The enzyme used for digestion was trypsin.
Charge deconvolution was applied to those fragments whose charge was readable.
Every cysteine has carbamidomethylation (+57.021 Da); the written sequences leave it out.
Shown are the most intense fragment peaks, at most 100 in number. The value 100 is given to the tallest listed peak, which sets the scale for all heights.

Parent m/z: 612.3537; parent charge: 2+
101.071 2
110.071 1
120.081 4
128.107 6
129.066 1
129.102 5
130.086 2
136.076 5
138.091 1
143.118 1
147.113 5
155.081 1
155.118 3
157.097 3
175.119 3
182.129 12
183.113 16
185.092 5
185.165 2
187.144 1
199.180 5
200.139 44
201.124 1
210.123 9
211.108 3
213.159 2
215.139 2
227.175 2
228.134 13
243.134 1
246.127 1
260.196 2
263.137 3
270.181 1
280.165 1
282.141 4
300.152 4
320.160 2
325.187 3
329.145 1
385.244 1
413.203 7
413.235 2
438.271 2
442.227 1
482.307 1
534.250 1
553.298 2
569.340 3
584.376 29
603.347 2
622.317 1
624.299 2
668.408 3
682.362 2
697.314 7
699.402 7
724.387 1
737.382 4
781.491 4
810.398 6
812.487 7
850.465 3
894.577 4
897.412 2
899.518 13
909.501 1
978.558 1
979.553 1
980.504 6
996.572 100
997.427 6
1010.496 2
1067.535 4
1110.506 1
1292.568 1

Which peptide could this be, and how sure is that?
QVPSIDPNLLK
Estimated confidence: 99%

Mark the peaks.
y1 (147.113) | y2 (260.196) | y5 (584.376) | y6 (699.402) | y7 (812.487) | y8 (899.518) | y9 (996.572) | b2 (228.134) | b3 (325.187) | b7 (737.382) | y1-H2O (129.102) | y1-NH3 (130.086) | y9-H2O (978.558) | y9-NH3 (979.553) | b2-H2O (210.123) | b2-NH3 (211.108) | b6-H2O (622.317) | a1 (101.071) | a2 (200.139) | p-H2O^2 (603.347) | PS-CO internal (157.097) | SI-H2O internal (183.113) | PS internal (185.092) | LL-CO internal (199.180) | SI internal (201.124) | LL internal (227.175) | PSID internal (413.203) | PNLL internal (438.271) | PSIDPN internal (624.299)